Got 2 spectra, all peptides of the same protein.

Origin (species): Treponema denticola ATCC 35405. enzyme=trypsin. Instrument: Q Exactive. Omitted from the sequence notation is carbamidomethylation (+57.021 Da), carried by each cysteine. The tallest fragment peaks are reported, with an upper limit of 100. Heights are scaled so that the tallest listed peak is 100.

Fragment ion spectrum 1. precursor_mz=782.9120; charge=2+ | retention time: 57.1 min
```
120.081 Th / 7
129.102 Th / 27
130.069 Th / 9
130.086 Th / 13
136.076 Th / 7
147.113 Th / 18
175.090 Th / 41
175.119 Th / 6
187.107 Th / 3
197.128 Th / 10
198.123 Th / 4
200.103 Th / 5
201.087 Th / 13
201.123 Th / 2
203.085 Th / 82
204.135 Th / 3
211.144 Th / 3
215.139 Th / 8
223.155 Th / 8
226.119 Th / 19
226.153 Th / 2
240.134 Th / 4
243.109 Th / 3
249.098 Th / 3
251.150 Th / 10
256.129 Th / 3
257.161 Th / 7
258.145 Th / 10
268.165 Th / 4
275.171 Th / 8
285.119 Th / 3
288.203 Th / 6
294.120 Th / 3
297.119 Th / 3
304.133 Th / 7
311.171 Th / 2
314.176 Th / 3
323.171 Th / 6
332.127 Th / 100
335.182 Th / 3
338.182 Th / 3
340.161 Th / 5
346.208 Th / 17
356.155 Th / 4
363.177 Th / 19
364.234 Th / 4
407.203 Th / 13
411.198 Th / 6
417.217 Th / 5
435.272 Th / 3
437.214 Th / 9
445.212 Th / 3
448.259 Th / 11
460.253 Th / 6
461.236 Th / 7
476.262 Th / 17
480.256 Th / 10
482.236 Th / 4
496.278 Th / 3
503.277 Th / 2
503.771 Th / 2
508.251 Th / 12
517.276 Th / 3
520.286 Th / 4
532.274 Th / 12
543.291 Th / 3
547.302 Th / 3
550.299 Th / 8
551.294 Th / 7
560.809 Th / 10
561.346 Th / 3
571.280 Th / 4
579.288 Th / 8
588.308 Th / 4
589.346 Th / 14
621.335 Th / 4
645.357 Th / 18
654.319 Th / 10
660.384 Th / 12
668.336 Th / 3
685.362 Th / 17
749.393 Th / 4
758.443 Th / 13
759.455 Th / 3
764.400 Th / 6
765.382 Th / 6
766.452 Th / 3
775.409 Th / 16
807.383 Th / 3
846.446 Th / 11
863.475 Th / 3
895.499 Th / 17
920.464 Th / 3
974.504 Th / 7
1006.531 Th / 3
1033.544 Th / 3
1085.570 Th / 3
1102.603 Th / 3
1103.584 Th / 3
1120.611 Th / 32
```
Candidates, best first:
1. MAEIPQHLLADAQK (confidence 0.99)
Assigned peaks: y1-H2O = 129.102 | y1-NH3 = 130.086 | y1 = 147.113 | a2 = 175.090 | PQ-CO internal = 198.123 | AQ internal = 200.103 | AE internal = 201.087 | b2 = 203.085 | IP internal = 211.144 | HL-CO internal = 223.155 | PQ internal = 226.119 | HL internal = 251.150 | y2-H2O = 257.161 | y2-NH3 = 258.145 | y2 = 275.171 | a3 = 304.133 | b3 = 332.127 | y3 = 346.208 | PQH internal = 363.177 | HLL internal = 364.234 | a4 = 417.217 | HLLA internal = 435.272 | b4 = 445.212 | y4 = 461.236 | IPQH internal = 476.262 | y9-H2O²⁺ = 503.277 | y9-NH3²⁺ = 503.771 | b9²⁺ = 517.276 | y5 = 532.274 | y10²⁺ = 560.809 | PQHLL internal = 589.346 | y6 = 645.357 | PQHLLA internal = 660.384 | y7 = 758.443 | b7 = 807.383 | y8 = 895.499 | b8 = 920.464 | y9-NH3 = 1006.531 | b9 = 1033.544 | y10-H2O = 1102.603 | y10-NH3 = 1103.584 | y10 = 1120.611

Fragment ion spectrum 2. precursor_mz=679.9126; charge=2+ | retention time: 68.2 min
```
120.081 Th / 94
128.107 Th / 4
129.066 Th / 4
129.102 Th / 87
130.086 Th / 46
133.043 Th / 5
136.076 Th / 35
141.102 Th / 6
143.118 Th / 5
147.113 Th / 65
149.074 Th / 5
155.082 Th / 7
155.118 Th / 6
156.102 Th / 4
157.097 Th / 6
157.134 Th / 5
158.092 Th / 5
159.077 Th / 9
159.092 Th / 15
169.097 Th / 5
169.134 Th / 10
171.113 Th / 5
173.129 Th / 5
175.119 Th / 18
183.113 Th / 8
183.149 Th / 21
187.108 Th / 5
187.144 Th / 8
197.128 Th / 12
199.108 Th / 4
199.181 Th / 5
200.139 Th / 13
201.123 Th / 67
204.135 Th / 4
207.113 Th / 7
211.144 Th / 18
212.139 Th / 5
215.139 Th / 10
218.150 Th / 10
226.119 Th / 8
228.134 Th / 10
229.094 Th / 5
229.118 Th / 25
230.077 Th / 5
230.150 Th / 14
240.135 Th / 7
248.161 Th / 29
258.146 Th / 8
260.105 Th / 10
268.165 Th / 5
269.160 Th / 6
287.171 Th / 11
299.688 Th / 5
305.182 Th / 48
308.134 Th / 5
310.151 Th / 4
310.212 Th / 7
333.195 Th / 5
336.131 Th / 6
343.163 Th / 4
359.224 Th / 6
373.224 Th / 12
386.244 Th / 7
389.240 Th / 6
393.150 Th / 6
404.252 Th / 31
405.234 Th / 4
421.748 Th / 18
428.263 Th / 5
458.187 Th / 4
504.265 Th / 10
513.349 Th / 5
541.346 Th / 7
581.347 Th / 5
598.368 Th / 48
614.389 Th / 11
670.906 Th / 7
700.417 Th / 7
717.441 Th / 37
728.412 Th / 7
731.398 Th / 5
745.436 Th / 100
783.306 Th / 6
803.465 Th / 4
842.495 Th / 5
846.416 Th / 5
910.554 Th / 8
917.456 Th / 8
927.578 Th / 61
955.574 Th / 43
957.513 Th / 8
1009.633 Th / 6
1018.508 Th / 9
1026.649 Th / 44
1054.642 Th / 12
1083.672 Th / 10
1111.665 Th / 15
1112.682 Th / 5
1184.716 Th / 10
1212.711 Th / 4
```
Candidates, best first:
1. RGTLIGFPIVGTK (confidence 0.99)
Assigned peaks: immonium F = 120.081 | y1-H2O = 129.102 | y1-NH3 = 130.086 | IG-CO internal = 143.118 | y1 = 147.113 | VG internal = 157.097 | GT internal = 159.077 | IG internal = 171.113 | PI-CO internal = 183.149 | TL-CO internal = 187.144 | TL-H2O internal = 197.128 | PI internal = 211.144 | TL internal = 215.139 | y2-H2O = 230.150 | VGT-H2O internal = 240.135 | y2 = 248.161 | VGT internal = 258.146 | y3-H2O = 287.171 | b6²⁺ = 299.688 | y3 = 305.182 | PIV internal = 310.212 | b7²⁺ = 373.224 | y4-H2O = 386.244 | y4 = 404.252 | b8²⁺ = 421.748 | b4 = 428.263 | a5 = 513.349 | b5 = 541.346 | b6-NH3 = 581.347 | b6 = 598.368 | y6 = 614.389 | p-H2O²⁺ = 670.906 | a7 = 717.441 | b7-NH3 = 728.412 | b7 = 745.436 | b8 = 842.495 | a9 = 927.578 | b9 = 955.574 | a10 = 1026.649 | b10 = 1054.642 | a11 = 1083.672 | b11 = 1111.665 | y12-H2O = 1184.716 | b12 = 1212.711

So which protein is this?
Elongation factor G 2 (fusA2, Q73NV3).

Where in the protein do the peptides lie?
MAEIPQHLLADAQK (197-210), RGTLIGFPIVGTK (547-559).

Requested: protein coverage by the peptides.
The covered part amounts to 27 of 695 residues (4%).